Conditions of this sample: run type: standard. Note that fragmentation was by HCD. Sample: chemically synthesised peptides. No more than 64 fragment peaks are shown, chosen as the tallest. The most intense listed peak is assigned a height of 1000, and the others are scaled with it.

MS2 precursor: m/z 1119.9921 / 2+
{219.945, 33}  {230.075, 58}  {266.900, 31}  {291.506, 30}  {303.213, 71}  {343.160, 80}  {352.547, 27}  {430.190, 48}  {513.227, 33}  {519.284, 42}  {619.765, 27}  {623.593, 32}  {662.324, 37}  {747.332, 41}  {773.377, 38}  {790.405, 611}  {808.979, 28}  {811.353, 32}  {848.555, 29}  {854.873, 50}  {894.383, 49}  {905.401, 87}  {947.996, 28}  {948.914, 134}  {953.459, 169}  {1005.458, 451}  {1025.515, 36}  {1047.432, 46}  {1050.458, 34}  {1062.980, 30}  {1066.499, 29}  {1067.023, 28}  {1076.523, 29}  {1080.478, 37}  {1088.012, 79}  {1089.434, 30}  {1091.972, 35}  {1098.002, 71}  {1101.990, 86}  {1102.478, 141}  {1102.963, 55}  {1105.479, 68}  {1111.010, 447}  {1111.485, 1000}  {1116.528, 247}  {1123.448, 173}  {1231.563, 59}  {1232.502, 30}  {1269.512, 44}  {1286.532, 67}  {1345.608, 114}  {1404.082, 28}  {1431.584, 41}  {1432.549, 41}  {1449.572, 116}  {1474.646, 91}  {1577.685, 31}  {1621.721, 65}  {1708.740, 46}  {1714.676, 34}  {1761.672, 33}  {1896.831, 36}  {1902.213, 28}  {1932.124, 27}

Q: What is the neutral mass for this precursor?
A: Computed: 2237.970 Da. Method: (m/z − 1.00728) × 2.

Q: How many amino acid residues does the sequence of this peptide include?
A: Residues: 19.

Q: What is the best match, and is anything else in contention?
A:
  NDLSTSFENDYYPSSSERK (99%)

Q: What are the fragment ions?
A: 303.213: y2 | 519.284: y4 | 790.405: y7 | 953.459: y8 | 1116.528: y9 | 1231.563: y10 | 1345.608: y11 | 1474.646: y12 | 1621.721: y13 | 811.353: y13²⁺ | 1708.740: y14 | 854.873: y14²⁺ | 905.401: y15²⁺ | 1896.831: y16 | 948.914: y16²⁺ | 1005.458: y17²⁺ | 1062.980: y18²⁺ | 230.075: b2 | 343.160: b3 | 430.190: b4 | 894.383: b8 | 1123.448: b10 | 1286.532: b11 | 1449.572: b12 | 773.377: y7-NH3 | 513.227: b5-H2O | 747.332: b7-H2O | 1269.512: b11-NH3 | 1431.584: b12-H2O | 1432.549: b12-NH3 | 1111.485: precursor-NH3²⁺